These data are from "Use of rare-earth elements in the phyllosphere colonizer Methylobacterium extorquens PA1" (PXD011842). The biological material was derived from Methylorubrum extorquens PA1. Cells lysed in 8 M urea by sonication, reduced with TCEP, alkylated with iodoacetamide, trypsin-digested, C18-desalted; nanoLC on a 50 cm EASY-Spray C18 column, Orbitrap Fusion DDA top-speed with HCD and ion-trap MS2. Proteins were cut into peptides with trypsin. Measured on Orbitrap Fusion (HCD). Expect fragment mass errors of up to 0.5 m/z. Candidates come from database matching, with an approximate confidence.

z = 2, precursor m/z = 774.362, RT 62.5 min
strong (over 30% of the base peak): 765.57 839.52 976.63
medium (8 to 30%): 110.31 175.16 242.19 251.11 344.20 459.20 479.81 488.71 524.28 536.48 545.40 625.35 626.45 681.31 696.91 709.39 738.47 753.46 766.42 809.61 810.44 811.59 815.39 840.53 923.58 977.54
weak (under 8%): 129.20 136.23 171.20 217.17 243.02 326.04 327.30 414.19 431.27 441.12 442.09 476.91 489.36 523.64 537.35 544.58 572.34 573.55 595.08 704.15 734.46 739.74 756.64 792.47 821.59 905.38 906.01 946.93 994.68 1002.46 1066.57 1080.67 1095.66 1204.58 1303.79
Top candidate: [-17.0265]-QMTDLHTLTYGER
Match confidence: 99%
Modified residues: cyclisation to pyroglutamate on the N-terminus | Formula: C66H102N18O23S | Share of listed intensity explained: 71% | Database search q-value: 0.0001 | Measured neutral mass: 1546.709 Da
Matched peaks:
| m/z | ion |
|---|---|
| 110.31 | immonium H |
| 136.23 | immonium Y |
| 175.16 | y1 |
| 327.30 | b3-NH3 |
| 344.20 | b3 |
| 431.27 | a4 |
| 441.12 | b4-H2O |
| 459.20 | b4 |
| 479.81 | y8-H2O++ |
| 488.71 | y8++ |
| 524.28 | y4 |
| 536.48 | y9-H2O++ |
| 545.40 | y9++ |
| 572.34 | b5 |
| 625.35 | y5 |
| 626.45 | y5 13C |
| 709.39 | b6 |
| 738.47 | y6 |
| 765.57 | prec-H2O++ |
| 792.47 | b7-H2O |
| 810.44 | b7 |
| 811.59 | b7 13C |
| 821.59 | y7-H2O |
| 839.52 | y7 |
| 840.53 | y7 13C |
| 923.58 | b8 |
| 976.63 | y8 |
| 977.54 | y8 13C |
| 1204.58 | y10 |